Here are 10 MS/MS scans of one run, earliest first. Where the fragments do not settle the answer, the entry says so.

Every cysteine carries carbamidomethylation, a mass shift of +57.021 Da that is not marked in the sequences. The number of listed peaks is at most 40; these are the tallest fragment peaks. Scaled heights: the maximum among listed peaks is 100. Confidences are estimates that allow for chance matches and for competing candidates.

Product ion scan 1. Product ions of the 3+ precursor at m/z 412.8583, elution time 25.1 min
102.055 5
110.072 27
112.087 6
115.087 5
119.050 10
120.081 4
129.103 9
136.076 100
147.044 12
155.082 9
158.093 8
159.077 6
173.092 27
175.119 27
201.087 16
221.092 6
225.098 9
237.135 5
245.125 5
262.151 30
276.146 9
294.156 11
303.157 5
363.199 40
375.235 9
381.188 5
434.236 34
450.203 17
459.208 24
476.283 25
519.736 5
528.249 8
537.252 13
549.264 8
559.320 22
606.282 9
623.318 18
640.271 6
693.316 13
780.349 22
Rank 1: YGVHSSGN(deam)ATSR, 0.99
Chemical formula: C50H77N17O20
Precursor error: -0.0 ppm
Explained intensity: 73%
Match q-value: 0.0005
Annotated peaks: y1 (175.119), y2 (262.151), y3 (363.199), y4 (434.236), y5 (549.264), y6 (606.282), y7 (693.316), y8 (780.349), y9^2 (459.208), y11^2 (537.252), b2 (221.092), y1-NH3 (158.093), y2-NH3 (245.125), y9-H2O^2 (450.203), y11-H2O^2 (528.249), AT-H2O internal (155.082), AT internal (173.092), HS internal (225.098), VH internal (237.135), GVH internal (294.156), GVHS internal (381.188), imm(H) (110.072), imm(R-NH3) (112.087), imm(Y) (136.076)

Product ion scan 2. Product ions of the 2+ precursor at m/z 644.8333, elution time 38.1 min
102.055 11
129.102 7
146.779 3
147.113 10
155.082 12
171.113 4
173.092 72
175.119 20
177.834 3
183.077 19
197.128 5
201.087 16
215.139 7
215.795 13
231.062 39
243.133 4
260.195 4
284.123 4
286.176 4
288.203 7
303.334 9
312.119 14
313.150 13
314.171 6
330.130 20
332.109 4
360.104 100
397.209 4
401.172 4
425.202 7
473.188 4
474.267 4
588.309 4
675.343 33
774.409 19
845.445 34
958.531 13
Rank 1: EAEIAVSNAQQK at M+1, 0.99
Chemical formula: C53H90N16O21
Explained intensity: 55%
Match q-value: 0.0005
Annotated peaks: y1 (147.113), y4 (474.267), y5 (588.309), y6 (675.343), y7 (774.409), y8 (845.445), y9 (958.531), b2 (201.087), b3 (330.130), y1-H2O (129.102), b2-H2O (183.077), b3-H2O (312.119), b4-H2O (425.202), a1 (102.055), a2 (173.092), AV internal (171.113), EI-CO internal (215.139), EI internal (243.133), AEI internal (314.171)

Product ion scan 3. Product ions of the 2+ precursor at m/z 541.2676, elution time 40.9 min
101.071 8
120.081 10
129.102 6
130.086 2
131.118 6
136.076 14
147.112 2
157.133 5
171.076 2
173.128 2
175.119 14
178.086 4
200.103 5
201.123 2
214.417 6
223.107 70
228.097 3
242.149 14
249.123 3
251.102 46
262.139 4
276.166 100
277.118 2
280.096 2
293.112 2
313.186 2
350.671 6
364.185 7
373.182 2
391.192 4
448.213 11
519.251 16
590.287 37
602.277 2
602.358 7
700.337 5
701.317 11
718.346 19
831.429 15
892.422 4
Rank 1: SYLQAAGN(deam)TR, 0.99
Chemical formula: C45H72N14O17
Precursor error: +0.6 ppm
Explained intensity: 84%
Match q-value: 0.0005
Source protein: Inactive pancreatic lipase-related protein 1 (Pnliprp1, A0A2B4SNE4)
Annotated peaks: y1 (175.119), y2 (276.166), y3 (391.192), y4 (448.213), y5 (519.251), y6 (590.287), y7 (718.346), y8 (831.429), b2 (251.102), b3 (364.185), y3-H2O (373.182), y7-H2O (700.337), y7-NH3 (701.317), y7-H2O^2 (350.671), a2 (223.107), QA internal (200.103), LQ internal (242.149), LQA internal (313.186), imm(Q) (101.071), imm(Y) (136.076)

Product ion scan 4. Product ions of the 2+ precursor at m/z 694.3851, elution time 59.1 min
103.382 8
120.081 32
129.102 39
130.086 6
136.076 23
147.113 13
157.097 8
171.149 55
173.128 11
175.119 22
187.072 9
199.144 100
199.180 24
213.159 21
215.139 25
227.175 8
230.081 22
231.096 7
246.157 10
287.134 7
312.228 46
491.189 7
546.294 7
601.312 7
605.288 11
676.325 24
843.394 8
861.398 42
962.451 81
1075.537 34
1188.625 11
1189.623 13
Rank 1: VVLLTGQAGNATDK at M+1, 0.99
Chemical formula: C59H103N17O21
Explained intensity: 77%
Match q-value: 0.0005
Annotated peaks: y1 (147.113), y6 (605.288), y7 (676.325), y9 (861.398), y10 (962.451), y11 (1075.537), y12 (1188.625), b2 (199.144), b3 (312.228), y1-H2O (129.102), y1-NH3 (130.086), y9-H2O (843.394), a2 (171.149), LL-CO internal (199.180), VL internal (213.159), LT internal (215.139), LL internal (227.175), TGQ internal (287.134), y12 13C (1189.623)

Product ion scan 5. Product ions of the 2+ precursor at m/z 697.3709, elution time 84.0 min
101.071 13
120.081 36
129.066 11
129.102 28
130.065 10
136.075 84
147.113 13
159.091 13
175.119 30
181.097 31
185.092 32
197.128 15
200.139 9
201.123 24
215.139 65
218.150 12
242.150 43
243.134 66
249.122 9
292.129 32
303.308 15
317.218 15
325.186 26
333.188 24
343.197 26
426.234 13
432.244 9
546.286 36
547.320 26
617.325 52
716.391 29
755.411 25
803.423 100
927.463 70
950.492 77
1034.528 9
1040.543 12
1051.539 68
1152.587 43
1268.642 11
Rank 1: GALTTFSVANDVAK, 0.75 / something unlisted, 0.25
Annotated peaks: y1 (147.113), y2 (218.150), y3 (317.218), y4 (432.244), y5 (546.286), y6 (617.325), y7 (716.391), y8 (803.423), y9 (950.492), y10 (1051.539), y11 (1152.587), b2 (129.066), b3 (242.150), b4 (343.197), y1-H2O (129.102), y2-H2O (200.139), y2-NH3 (201.123), b4-H2O (325.186), b5-H2O (426.234), a2 (101.071), LT-H2O internal (197.128), LT internal (215.139), TF internal (249.122), imm(F) (120.081)

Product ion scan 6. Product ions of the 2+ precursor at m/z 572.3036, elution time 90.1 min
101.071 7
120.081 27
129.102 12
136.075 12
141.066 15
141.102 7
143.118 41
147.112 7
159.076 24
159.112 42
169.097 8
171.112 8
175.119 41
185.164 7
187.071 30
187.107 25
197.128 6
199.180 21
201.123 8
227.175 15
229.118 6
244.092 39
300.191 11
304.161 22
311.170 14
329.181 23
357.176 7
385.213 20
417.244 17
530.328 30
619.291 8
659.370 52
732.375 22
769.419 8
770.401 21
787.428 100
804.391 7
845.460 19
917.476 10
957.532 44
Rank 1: GEGIQELLQ(deam)R, 0.99
Chemical formula: C48H82N14O18
Precursor error: -0.4 ppm
Explained intensity: 67%
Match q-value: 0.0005
Source protein: Vitellogenin (AWC38_SpisGene2954, A0A2B4SSW5)
Annotated peaks: y1 (175.119), y2 (304.161), y3 (417.244), y4 (530.328), y5 (659.370), y6 (787.428), y8 (957.532), b2 (187.071), b3 (244.092), b4 (357.176), y6-H2O (769.419), y6-NH3 (770.401), y6-H2O^2 (385.213), a2 (159.076), a4 (329.181), GI-CO internal (143.118), GI internal (171.112), LL-CO internal (199.180), LL internal (227.175), imm(Q) (101.071)

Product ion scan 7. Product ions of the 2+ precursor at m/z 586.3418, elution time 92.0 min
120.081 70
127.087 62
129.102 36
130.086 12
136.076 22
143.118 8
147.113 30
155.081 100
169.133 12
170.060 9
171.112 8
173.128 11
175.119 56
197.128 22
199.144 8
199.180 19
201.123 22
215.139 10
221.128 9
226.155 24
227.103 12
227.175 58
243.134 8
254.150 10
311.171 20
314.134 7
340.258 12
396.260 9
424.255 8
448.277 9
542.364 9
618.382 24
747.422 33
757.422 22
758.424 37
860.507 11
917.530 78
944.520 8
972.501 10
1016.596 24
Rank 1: GPVGIEGLTSLK at M+1, 0.99
Chemical formula: C52H91N13O17
Explained intensity: 61%
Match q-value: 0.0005
Annotated peaks: y1 (147.113), y4 (448.277), y6 (618.382), y7 (747.422), y8 (860.507), y9 (917.530), y10 (1016.596), b2 (155.081), b3 (254.150), b4 (311.171), b5 (424.255), y1-H2O (129.102), y1-NH3 (130.086), a2 (127.087), a3 (226.155), a5 (396.260), GI-CO internal (143.118), PV-CO internal (169.133), GI internal (171.112), SL-CO internal (173.128), PV internal (197.128), SL internal (201.123), LT internal (215.139), IE internal (243.134)

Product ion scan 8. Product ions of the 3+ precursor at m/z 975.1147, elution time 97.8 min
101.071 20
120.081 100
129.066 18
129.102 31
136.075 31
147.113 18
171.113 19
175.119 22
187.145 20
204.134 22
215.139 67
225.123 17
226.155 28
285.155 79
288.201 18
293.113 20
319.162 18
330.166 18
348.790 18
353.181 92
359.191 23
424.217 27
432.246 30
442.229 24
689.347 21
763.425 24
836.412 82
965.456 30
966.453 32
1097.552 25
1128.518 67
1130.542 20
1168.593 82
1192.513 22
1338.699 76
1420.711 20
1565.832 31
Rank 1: EIQAVDTPKYNEDSGFYEFEQLDGK at M+1, 0.85 / something unlisted, 0.15
Chemical formula: C130H188N30O47
Explained intensity: 61%
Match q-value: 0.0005
Annotated peaks: y1 (147.113), y2 (204.134), y3 (319.162), y4 (432.246), y6 (689.347), y7 (836.412), y8 (965.456), y9 (1128.518), b4 (442.229), y1-H2O (129.102), b2-H2O (225.123), b3-H2O (353.181), b4-H2O (424.217), a2 (215.139), AV internal (171.113), PK internal (226.155), YE internal (293.113), imm(Q) (101.071), imm(F) (120.081), imm(Y) (136.075), y8 13C (966.453)

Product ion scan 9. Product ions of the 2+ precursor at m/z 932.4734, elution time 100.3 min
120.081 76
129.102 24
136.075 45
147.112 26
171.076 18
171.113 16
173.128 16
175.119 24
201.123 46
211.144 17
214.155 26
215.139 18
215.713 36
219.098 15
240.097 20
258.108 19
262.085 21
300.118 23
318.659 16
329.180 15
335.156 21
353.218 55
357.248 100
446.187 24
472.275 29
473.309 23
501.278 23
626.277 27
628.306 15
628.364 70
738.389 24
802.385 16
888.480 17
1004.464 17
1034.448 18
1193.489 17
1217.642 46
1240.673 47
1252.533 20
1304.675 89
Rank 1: STEQLSSLEM(ox)IGVDPLK at M+1, 0.99
Chemical formula: C79H135N19O30S
Explained intensity: 44%
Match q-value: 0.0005
Annotated peaks: y1 (147.112), y3 (357.248), y4 (472.275), y6 (628.364), y8 (888.480), y11 (1217.642), y12 (1304.675), b4 (446.187), y1-H2O (129.102), y12-CH4SO (1240.673), b2-H2O (171.076), b3-H2O (300.118), QLS internal (329.180)

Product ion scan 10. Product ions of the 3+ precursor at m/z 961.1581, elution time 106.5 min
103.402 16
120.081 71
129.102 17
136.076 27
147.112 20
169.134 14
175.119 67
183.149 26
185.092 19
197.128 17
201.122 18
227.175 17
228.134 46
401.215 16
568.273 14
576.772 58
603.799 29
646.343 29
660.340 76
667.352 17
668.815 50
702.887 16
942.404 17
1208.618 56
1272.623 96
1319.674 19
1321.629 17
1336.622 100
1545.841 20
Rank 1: VQQMIHP(ox)GVEALLLPSPISVEM(diox)SAMR, 0.20 / VQQM(ox)IHPGVEALLLPSPISVEM(diox)SAMR, 0.15 / something unlisted, 0.65
Positional isomers that this scan does not fully resolve.
Annotated peaks under the best match: y1 (175.119), y8 (942.404), y10^2 (576.772), y12 (1336.622), y12^2 (668.815), b2 (228.134), b11^2 (603.799), b12 (1319.674), b12^2 (660.340), b14 (1545.841), PS internal (185.092), IS internal (201.122), LL internal (227.175)

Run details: Cleavage enzyme: trypsin. Acquired on Q Exactive HF.